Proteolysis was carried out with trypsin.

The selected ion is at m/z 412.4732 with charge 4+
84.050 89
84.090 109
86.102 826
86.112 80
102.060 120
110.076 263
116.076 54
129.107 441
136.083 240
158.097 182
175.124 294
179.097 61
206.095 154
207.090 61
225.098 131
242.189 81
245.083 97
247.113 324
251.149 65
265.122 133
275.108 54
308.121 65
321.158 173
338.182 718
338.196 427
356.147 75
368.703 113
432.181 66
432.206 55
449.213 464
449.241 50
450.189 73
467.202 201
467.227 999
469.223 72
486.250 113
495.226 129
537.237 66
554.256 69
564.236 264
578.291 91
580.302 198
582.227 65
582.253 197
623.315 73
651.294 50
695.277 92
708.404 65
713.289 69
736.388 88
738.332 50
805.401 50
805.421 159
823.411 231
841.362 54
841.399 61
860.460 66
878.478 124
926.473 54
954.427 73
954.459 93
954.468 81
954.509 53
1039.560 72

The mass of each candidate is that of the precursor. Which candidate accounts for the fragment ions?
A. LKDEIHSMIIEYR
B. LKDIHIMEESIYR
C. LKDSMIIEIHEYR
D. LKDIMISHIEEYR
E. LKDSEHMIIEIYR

Pick A, LKDEIHSMIIEYR. Match counts for b and y ions: 11 for A, 4 for B, 5 for C, 5 for D and 7 for E.

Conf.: 99%
Annotated peaks: y1-17 158.097; y1 175.124; int. HS-18 207.090; int. HS 225.098; b2 242.189; int. IH 251.149; y2-17 321.158; y2 338.182; y5-18(2+) 338.196; b6(2+) 368.703; y3-18 449.213; y3-17 450.189; y3 467.227; y11(3+) 469.223; b4 486.250; int. DEIH 495.226; y4 580.302; a6 708.404; b6 736.388; b7-18 805.421; b7 823.411; a8 926.473; b8 954.468